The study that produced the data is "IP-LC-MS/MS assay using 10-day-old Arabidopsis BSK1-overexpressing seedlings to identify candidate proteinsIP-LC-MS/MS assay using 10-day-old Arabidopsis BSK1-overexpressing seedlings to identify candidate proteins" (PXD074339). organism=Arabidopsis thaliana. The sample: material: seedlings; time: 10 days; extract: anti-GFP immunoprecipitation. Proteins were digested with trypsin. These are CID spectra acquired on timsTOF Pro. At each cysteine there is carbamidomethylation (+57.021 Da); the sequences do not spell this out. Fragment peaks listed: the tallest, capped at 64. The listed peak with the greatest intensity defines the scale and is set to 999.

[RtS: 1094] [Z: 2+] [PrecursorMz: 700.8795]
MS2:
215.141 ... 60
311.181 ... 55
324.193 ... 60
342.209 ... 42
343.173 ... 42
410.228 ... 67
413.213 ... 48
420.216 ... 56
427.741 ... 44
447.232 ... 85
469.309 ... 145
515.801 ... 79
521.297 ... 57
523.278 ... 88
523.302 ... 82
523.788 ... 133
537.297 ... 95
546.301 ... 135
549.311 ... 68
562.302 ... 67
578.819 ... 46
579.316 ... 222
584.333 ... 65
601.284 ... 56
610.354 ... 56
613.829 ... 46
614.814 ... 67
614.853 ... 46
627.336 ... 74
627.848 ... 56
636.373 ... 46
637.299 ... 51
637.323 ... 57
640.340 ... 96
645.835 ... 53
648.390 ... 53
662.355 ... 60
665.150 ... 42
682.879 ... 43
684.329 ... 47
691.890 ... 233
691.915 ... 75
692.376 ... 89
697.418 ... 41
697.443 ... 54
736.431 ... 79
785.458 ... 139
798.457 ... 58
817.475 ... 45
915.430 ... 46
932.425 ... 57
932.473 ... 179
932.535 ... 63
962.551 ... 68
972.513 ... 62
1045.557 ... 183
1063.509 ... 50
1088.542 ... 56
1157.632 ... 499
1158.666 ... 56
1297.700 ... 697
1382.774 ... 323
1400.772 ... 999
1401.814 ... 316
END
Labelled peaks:
ion	m/z
y3+	447.232
y7+	932.473
y8+	1045.557
y8++	523.278
y10++	636.373
b4+	469.309
b5+	584.333
b9++	546.301
y7-NH3+	915.430
y10-NH3++	627.848
b9-H2O++	537.297
a2+	215.141
parent-H2O++	691.890
parent-NH3++	692.376
parent+	1400.772
Match: EILIDNKQHYK
Probability: 0.99
Competing matches: none in contention
Molecular formula: C63H101N17O19 | Cleavages seen: 6 of 10 | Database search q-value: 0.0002 | Organism: Arabidopsis thaliana | Neutral mass: 1399.744 Da | Order not shown by the fragments: N6-Q8, Y10-K11